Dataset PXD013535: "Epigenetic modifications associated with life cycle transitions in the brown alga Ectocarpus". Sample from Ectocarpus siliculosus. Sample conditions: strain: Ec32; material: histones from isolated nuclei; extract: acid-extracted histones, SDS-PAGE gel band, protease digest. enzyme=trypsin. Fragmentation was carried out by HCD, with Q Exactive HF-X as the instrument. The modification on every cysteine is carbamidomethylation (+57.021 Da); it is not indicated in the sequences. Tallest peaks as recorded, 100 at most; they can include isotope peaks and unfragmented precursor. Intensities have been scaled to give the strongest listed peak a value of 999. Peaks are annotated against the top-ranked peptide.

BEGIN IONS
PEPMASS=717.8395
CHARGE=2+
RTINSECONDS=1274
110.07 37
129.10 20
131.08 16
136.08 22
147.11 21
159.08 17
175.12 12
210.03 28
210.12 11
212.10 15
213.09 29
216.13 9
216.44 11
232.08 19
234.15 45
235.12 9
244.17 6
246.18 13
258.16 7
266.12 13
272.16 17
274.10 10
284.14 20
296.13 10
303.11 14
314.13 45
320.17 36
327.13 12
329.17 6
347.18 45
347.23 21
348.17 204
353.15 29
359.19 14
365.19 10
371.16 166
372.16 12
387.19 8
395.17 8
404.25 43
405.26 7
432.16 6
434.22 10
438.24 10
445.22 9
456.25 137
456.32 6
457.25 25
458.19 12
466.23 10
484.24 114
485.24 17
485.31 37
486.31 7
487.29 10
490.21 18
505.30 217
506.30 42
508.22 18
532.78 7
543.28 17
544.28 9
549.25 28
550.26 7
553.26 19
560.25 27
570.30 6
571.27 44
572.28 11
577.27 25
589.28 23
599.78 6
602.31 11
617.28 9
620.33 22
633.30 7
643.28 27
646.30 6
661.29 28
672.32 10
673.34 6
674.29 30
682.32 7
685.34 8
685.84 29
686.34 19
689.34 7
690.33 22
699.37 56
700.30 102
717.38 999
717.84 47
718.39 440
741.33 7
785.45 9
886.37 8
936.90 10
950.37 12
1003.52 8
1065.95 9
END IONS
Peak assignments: 147.11 y1, 246.18 y2, 485.31 y5, 785.45 y8, 1003.52 y10, 602.31 y12 2+, 682.32 y13 2+, 232.08 b2, 303.11 b3, 432.16 b4, 950.37 b9, 129.10 y1-H2O, 570.30 y12-CH4SO 2+, 886.37 b9-CH4SO, 685.84 precursor-CH4SO 2+, 717.84 precursor 2+
Proposed peptide: ACAEAM[Oxidation]GKDPAAVK
Chance of being right: 90%
Mods: oxidation on M6 | Calculated mass: 1433.6643 Da | Mass error: +0.1 ppm | Share of listed intensity explained: 7% | Cleavages seen: 8 of 13 | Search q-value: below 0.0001 | Source protein: 38 kDa ribosome-associated protein (38, D8LDG3) | Residues: 284-297